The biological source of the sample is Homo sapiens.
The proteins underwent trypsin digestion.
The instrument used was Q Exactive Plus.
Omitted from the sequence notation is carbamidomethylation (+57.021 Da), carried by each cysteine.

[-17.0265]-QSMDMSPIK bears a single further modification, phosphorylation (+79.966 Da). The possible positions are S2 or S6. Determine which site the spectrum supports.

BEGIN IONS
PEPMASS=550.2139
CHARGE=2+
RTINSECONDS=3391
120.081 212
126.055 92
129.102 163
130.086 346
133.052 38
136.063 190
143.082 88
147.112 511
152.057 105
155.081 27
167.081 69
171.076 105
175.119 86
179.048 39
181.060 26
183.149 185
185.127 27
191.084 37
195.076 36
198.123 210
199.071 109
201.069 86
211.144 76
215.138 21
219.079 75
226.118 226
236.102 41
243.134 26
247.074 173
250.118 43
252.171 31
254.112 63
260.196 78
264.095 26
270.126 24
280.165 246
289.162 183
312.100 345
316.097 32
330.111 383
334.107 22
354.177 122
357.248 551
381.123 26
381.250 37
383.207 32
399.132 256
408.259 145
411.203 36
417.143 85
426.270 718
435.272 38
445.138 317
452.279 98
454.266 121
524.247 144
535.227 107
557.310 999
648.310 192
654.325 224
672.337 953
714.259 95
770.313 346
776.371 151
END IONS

site: S6 | peptide: [-17.0265]-QSMDMS[+79.9663]PIK. b3 at 330.111, b4 at 445.138 and y6 at 770.313 will fit S6 but will not fit S2.

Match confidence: 0.99
Identified fragments:
y1-H2O	129.102
y1-NH3	130.086
y1	147.112
a2	171.076
b2-H2O	181.060
int. PI-CO	183.149
int. SM-CO	191.084
b2	199.071
int. SM-H2O	201.069
int. PI	211.144
int. SM	219.079
int. MD	247.074
y4-NH3^2	254.112
y2	260.196
b3-H2O	312.100
int. SMD-H2O	316.097
b3	330.111
int. SMD	334.107
y3	357.248
a4	417.143
y4-H3PO4	426.270
b4	445.138
y4	524.247
y5-H3PO4	557.310
y6-H3PO4	672.337
y6	770.313